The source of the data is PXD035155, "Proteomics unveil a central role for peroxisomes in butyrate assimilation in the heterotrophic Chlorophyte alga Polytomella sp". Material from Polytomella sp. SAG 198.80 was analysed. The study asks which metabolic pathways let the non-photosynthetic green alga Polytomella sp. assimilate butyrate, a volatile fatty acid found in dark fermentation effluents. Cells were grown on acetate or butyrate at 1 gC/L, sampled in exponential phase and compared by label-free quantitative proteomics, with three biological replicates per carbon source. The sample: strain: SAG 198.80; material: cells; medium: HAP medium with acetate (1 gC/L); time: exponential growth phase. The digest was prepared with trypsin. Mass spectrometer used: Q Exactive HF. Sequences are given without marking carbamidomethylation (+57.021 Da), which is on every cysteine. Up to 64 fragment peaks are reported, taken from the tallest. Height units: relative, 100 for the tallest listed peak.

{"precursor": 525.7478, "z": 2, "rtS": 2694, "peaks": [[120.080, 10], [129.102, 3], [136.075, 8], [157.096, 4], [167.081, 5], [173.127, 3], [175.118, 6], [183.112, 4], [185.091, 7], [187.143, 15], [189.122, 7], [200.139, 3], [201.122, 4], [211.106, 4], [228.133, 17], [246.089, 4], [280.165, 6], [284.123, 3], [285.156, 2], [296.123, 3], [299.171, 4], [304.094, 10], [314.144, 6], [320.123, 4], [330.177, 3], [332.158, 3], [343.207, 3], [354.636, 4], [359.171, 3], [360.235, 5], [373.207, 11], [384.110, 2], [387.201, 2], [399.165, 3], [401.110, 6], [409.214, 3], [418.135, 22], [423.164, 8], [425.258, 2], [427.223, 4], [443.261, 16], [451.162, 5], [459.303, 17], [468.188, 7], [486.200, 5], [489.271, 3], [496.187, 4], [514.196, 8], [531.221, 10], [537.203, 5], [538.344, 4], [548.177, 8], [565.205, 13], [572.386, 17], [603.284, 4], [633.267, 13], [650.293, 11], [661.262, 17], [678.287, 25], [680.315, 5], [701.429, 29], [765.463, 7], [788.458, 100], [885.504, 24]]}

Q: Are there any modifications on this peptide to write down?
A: No reportable modification.

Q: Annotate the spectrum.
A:
189.122: y2
373.207: y4
228.133: b2
359.171: b3
531.221: b5
678.287: b6
211.106: b2-NH3
399.165: b4-NH3
514.196: b5-NH3
661.262: b6-NH3
200.139: a2
650.293: a6
304.094: int(MGD)
320.123: int(GDF)
332.158: int(FPS)
418.135: int(NMGD)
451.162: int(MGDF)
120.080: imm(F)

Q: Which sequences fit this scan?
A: INMGDFPSLG
Estimated probability: 99%